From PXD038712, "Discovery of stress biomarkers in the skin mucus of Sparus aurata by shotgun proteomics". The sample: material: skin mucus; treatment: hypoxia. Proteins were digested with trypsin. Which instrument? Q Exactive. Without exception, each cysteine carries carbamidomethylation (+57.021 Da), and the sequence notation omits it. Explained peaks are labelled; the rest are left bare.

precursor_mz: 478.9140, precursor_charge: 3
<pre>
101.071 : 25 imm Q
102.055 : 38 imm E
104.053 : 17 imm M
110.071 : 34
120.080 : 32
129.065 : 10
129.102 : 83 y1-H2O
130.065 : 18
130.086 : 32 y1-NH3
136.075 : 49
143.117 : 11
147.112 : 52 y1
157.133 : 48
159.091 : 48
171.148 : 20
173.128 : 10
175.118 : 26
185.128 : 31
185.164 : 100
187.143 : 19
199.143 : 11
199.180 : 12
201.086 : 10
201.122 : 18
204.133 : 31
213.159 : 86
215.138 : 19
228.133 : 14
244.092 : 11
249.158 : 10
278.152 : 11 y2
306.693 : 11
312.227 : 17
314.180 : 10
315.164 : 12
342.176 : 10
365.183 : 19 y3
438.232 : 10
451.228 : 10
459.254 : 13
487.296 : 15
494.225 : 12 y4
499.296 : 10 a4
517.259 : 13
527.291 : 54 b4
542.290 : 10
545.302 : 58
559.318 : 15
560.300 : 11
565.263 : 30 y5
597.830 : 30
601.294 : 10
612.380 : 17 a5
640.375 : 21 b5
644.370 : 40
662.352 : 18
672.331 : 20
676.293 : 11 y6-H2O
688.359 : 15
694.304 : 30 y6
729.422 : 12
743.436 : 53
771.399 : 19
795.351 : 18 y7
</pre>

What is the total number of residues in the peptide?
The peptide has 12 residues.

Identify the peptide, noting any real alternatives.
LREQLTEAESMK (99%)

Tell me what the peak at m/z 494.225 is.
m/z: 494.225 | Ion: y4 | Description: the last 4 residues (ESMK), charge 1+

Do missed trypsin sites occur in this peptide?
1 left uncut: after R2.

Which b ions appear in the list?
b4 and b5.

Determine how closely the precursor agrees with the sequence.
That is an error of +1.2 ppm, since the calculated m/z is 478.9134.